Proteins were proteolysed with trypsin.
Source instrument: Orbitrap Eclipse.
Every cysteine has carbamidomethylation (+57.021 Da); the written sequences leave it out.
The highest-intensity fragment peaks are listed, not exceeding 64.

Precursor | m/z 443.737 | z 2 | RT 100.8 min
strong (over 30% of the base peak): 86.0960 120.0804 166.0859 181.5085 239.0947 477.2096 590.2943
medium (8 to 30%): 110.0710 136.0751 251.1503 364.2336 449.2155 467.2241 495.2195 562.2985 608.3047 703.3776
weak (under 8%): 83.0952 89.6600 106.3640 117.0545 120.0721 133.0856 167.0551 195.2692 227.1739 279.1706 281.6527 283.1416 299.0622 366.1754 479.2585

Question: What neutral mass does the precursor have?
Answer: The calculation (m/z − 1.00728) × 2 returns 885.459 Da.

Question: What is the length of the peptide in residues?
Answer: Residue count: 7.

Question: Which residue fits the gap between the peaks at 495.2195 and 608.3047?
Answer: Gap of 113.0852 observed, consistent with residue mass 113.0841 for leucine or isoleucine (L/I).

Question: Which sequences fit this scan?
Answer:
* EDLHILF - 90%

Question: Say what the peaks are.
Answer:
| m/z | ion |
|---|---|
| 86.0960 | imm(L/I) |
| 110.0710 | imm(H) |
| 120.0804 | imm(F) |
| 166.0859 | y1 |
| 227.1739 | internal IL |
| 251.1503 | internal LH |
| 279.1706 | y2 |
| 364.2336 | internal LHI |
| 366.1754 | internal DLH |
| 467.2241 | a4 |
| 477.2096 | b4-H2O |
| 479.2585 | internal DLHI |
| 495.2195 | b4 |
| 590.2943 | b5-H2O |
| 608.3047 | b5 |
| 703.3776 | b6-H2O |

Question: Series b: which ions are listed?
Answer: b4 and b5.